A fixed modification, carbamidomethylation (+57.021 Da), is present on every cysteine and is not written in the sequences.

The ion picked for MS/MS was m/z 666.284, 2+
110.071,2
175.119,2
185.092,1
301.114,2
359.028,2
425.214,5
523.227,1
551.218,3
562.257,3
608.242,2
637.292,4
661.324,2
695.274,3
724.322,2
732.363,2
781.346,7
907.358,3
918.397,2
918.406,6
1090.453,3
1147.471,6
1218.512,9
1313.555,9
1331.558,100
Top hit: (ac)-AAGGDHGSPDSYR 99%
Chemical formula: C54H78N18O22
Share of listed intensity explained: 89%
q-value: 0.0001
Precursor neutral mass: 1330.553 Da
Stretches of unproven order: G4-D5, P9-D10, S11-Y12
Fragment matches: 175.119 y_1 | 425.214 y_3 | 637.292 y_5 | 724.322 y_6 | 781.346 y_7 | 918.406 y_8 | 1090.453 y_10 | 1147.471 y_11 | 1218.512 y_12 | 185.092 b_2 | 551.218 b_6 | 608.242 b_7 | 695.274 b_8 | 907.358 b_10 | 523.227 a_6 | 1331.558 precursor | 301.114 AGGD internal | 110.071 imm. H

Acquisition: Derived from Homo sapiens. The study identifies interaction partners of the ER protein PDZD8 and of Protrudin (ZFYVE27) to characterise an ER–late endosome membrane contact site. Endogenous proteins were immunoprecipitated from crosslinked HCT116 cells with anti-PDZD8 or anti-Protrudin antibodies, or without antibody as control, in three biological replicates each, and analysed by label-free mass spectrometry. DSP-crosslinked HCT116 lysates; antibody pull-down on protein G magnetic beads, on-column trypsin digestion, C18 StageTips; 50 cm PepMap column, 140 min gradient, Q Exactive Plus, data-dependent top-10 HCD; MaxQuant/Andromeda peak lists. Conditions of this sample: strain: HCT116; material: cells; treatment: DSP crosslinking; extract: immunoprecipitation, on-bead tryptic digest. The protease used was trypsin. Acquisition was done on Q Exactive Plus. The software merged each recognised isotope cluster into one peak at charge 1.